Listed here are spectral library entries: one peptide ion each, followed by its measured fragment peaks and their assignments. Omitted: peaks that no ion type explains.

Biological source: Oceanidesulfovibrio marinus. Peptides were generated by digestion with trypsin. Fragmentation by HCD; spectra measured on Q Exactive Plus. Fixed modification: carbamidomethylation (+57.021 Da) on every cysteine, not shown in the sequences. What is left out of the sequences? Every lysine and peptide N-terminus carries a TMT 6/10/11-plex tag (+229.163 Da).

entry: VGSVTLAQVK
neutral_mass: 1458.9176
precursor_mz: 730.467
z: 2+
productMz: [101.071, 230.170, 301.243, 329.238, 376.275, 473.291, 475.344, 572.359, 603.402, 674.439, 721.460, 786.492, 857.527, 888.569, 985.587, 1131.692]
RelativeIntensity: [11, 100, 20, 33, 91, 20, 21, 17, 16, 21, 15, 15, 12, 19, 19, 21]
annotation: ["immonium Q", "tag ion", "a1", "b1", "y1", "b3", "y2", "b4", "y3", "y4", "parent-H2O^2", "b6", "b7", "y6", "b8", "y9"]
Match probability: 99%

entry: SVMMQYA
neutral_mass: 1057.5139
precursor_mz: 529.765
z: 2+
productMz: [101.071, 104.053, 136.076, 230.170, 253.118, 260.106, 317.202, 363.166, 388.275, 416.270, 519.315, 547.310, 650.355, 678.351, 778.414, 806.409]
RelativeIntensity: [9, 23, 100, 14, 16, 3, 5, 2, 3, 15, 2, 48, 4, 23, 6, 18]
annotation: ["immonium Q", "immonium M", "immonium Y", "tag ion", "y2", "internal-MQ", "b1", "y3-H2O", "a2", "b2", "a3", "b3", "a4", "b4", "a5", "b5"]
Match probability: 85%

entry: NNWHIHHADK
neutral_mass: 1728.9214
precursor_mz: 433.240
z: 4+
productMz: [110.071, 159.091, 230.170, 350.203, 358.264, 376.275, 391.199, 418.732, 458.256, 473.292, 491.303, 516.271, 543.802, 562.339, 699.400]
RelativeIntensity: [100, 17, 23, 18, 18, 27, 19, 8, 15, 26, 19, 10, 9, 20, 6]
annotation: ["immonium H", "immonium W", "tag ion", "y4^2", "y1-H2O", "y1", "b4^2", "y5^2", "b2", "y2-H2O", "y2", "b6^2", "y7^2", "y3", "y4"]
Match probability: 99%

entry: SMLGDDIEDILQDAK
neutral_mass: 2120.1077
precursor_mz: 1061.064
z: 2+
productMz: [230.170, 289.207, 317.201, 376.274, 420.247, 447.312, 448.241, 533.330, 544.329, 561.326, 562.337, 618.346, 673.370, 690.397, 733.373, 803.481, 848.400, 916.564, 961.484, 1031.591, 1052.054, 1090.527, 1160.637, 1205.553, 1273.718, 1318.637, 1388.745, 1431.721, 1503.766, 1559.781, 1560.792, 1673.869, 1674.808, 1745.842, 1804.912]
RelativeIntensity: [38, 3, 17, 25, 5, 100, 22, 4, 2, 23, 22, 6, 2, 15, 33, 17, 36, 24, 9, 10, 17, 8, 6, 27, 16, 9, 16, 8, 2, 4, 11, 4, 19, 3, 2]
annotation: ["tag ion", "a1", "b1", "y1", "a2", "y2", "b2", "a3", "y3-H2O", "b3", "y3", "b4", "y4-NH3", "y4", "b5", "y5", "b6", "y6", "b7", "y7", "parent-H2O^2", "b8", "y8", "b9", "y9", "b10", "y10", "b11", "y11", "b12", "y12", "y13", "b13", "b14", "y14"]
Match probability: 99%